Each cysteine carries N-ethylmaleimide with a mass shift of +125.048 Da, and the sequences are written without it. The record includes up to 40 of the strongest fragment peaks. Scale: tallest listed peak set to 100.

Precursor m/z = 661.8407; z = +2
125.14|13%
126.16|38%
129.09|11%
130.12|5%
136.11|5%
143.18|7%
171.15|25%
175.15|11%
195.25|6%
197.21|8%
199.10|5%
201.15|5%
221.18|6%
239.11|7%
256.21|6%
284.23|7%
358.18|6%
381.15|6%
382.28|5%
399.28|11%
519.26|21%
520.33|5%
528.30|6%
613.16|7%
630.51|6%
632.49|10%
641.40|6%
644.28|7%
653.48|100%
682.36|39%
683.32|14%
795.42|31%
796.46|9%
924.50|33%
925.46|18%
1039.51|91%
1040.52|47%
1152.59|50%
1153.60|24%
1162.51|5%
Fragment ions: 175.15: y1 +R, 519.26: y4 +GTW, 682.36: y5 +Y, 795.42: y6 +L, 924.50: y7 +E, 1039.51: y8 +D, 1152.59: y9 +L, 171.15: b1 +(ac)-K, 284.23: b2 +L, 399.28: b3 +D, 528.30: b4 +E, 641.40: b5 +L, 381.15: b3-18, 143.18: a1, 256.21: a2, 136.11: Imm-Y, 683.32: y5 iso1, 796.46: y6 iso1, 925.46: y7 iso1, 1040.52: y8 iso1, 1153.60: y9 iso1
Best match: (ac)-KLDELYGTWR (prob. 0.90)
PTMs: acetylation on the N-terminus; Error: +0.1 ppm; Share of listed intensity explained: 65%; Backbone bonds with an ion: 7 of 9; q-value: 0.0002; Observed mass: 1321.667 Da; Stretches of unproven order: G7-W9

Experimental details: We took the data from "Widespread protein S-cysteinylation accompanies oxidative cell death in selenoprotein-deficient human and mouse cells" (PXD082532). Species listed for the study: Homo sapiens and Mus musculus. In situ TCA precipitation, lysis with NEM thiol blocking, acetone re-precipitation, in-gel trypsin digestion; C18 nanoLC 130-min gradient, Orbitrap Fusion Lumos with FAIMS (-40/-55/-70 V), DDA with HCD and ion-trap MS2. Sample details: extract: in-gel tryptic digest. Proteolysis: trypsin. These are HCD spectra acquired on Orbitrap Fusion Lumos. The fragment scans are low resolution (about ±0.5 m/z).